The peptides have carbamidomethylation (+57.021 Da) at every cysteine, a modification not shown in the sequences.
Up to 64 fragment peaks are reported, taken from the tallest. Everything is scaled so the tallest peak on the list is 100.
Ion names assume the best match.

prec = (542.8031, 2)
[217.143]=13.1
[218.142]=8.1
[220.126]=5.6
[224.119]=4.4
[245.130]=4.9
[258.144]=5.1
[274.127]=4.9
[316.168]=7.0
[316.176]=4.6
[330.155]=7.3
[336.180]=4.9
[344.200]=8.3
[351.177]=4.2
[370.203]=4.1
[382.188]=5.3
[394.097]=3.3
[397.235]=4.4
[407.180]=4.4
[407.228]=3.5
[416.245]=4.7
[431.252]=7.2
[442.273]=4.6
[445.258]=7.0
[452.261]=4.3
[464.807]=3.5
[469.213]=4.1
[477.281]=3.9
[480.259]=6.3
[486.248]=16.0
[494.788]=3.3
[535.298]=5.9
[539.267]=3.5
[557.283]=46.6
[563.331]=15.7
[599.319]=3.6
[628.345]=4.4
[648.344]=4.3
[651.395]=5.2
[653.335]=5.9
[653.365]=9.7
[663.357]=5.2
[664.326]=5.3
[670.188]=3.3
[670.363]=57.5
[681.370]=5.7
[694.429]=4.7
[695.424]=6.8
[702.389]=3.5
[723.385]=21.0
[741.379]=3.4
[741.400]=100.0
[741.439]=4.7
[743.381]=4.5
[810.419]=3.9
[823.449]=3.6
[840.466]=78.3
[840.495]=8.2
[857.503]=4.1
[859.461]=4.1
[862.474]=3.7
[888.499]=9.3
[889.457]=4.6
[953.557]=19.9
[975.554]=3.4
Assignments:
486.248 → y4
557.283 → y5 +A
670.363 → y6 +L
741.400 → y7 +A
840.466 → y8 +V
953.557 → y9 +L
477.281 → y9++
245.130 → b2 +ML
344.200 → b3 +V
823.449 → b8
382.188 → y3-NH3
469.213 → y4-NH3
539.267 → y5-H2O
653.335 → y6-NH3
723.385 → y7-H2O
397.235 → b4-H2O
Assignment: MLVALASHSR [0.99]
Modifications: none; Calculated mass: 1083.5859 Da; Explained intensity: 59%; Backbone bonds with an ion: 7 of 9; Precursor neutral mass: 1083.592 Da; Order not fixed by the main ion series: S7-H8, S9-R10

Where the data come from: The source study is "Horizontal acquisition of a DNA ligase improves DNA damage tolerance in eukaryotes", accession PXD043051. The analysed material came from Adineta vaga. Conditions of this sample: material: whole animal soluble protein extract. Digestion enzyme: trypsin. The mass spectrometer was timsTOF Pro.